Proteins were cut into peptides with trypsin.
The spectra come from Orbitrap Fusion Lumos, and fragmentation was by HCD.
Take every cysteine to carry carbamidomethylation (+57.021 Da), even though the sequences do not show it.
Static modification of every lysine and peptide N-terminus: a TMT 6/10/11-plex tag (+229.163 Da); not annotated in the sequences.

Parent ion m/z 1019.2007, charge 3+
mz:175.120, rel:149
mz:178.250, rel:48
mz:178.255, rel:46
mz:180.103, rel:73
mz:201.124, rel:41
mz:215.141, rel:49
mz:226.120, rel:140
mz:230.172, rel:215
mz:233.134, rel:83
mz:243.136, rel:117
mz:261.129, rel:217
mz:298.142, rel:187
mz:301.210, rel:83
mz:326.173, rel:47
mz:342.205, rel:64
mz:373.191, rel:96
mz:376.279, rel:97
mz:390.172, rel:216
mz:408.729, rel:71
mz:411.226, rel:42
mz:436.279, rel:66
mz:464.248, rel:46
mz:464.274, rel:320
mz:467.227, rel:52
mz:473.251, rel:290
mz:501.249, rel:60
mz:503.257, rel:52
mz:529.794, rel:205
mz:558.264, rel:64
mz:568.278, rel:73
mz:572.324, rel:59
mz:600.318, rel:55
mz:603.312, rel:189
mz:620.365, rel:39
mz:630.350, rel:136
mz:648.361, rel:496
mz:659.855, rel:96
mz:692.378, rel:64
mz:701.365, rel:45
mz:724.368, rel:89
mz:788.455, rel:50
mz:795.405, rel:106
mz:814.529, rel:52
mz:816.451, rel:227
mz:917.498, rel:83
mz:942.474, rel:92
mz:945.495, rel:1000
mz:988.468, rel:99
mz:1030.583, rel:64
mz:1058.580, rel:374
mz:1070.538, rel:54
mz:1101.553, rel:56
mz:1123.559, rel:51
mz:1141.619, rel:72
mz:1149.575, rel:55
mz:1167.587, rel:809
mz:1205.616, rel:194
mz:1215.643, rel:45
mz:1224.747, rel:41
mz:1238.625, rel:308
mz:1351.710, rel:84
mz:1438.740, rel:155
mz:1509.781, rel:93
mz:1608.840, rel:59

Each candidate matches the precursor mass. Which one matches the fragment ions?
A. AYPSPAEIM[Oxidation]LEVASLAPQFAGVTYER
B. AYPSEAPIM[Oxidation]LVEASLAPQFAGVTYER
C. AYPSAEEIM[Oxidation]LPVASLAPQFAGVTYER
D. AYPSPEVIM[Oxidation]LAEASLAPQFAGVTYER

A

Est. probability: 99%
Fragment ions:
ion	m/z
y1+	175.120
internal-SL	201.124
internal-EI-CO	215.141
internal-PQ	226.120
tag ion	230.172
internal-IM[Oxidation]-CO	233.134
internal-EI	243.136
internal-IM[Oxidation]	261.129
internal-PAE	298.142
b1+	301.210
internal-LEV	342.205
internal-PQF	373.191
internal-EIM[Oxidation]	390.172
internal-PAEI	411.226
a2+	436.279
b2+	464.274
y3+	467.227
internal-PQFAG	501.249
internal-EIM[Oxidation]L	503.257
internal-PAEIM[Oxidation]	558.264
y4+	568.278
internal-PQFAGV	600.318
a4+	620.365
b4-H2O+	630.350
b4+	648.361
y6+	724.368
a6+	788.455
y7+	795.405
b6+	816.451
a7+	917.498
y8+	942.474
b7+	945.495
a8+	1030.583
b8+	1058.580
y9+	1070.538
b9-CH4SO+	1141.619
y10-H2O+	1149.575
y10+	1167.587
b9+	1205.616
y11+	1238.625
y12+	1351.710
y13+	1438.740
y14+	1509.781
y15+	1608.840